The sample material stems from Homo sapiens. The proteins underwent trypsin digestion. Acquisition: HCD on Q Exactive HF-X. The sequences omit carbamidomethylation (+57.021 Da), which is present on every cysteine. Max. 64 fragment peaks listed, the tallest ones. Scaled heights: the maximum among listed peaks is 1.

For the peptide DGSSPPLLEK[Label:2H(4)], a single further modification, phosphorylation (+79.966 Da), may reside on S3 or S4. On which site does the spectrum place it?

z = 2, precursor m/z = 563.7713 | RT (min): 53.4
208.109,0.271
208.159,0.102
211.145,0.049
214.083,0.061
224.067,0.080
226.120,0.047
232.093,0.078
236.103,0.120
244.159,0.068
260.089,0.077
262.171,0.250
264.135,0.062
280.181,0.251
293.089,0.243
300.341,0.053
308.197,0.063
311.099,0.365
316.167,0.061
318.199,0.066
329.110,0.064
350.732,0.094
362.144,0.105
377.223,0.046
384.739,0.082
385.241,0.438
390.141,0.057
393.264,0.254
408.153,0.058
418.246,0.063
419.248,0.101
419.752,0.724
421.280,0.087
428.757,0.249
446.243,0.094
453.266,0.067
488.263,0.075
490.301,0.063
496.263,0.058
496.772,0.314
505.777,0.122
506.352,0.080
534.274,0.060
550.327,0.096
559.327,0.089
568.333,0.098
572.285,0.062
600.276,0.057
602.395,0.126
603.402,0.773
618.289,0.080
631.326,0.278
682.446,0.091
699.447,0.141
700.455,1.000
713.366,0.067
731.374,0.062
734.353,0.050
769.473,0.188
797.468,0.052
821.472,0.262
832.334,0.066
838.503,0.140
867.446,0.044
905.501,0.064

The modification is on S4: DGSS[Phospho]PPLLEK[Label:2H(4)]. S4, not S3, is consistent with b3 at 260.089 and y7 at 867.446.

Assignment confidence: 0.99
Peaks accounted for: 211.15 -> PL internal, 232.09 -> a3, 260.09 -> b3, 262.17 -> y2-18, 280.18 -> y2, 308.20 -> PPL internal, 329.11 -> b4-98, 350.73 -> y6^2, 385.24 -> y7-98^2, 393.26 -> y3, 421.28 -> PPLL internal, 428.76 -> y8-98^2, 506.35 -> y4, 550.33 -> PPLLE internal, 603.40 -> y5, 682.45 -> y6-18, 700.46 -> y6, 769.47 -> y7-98, 867.45 -> y7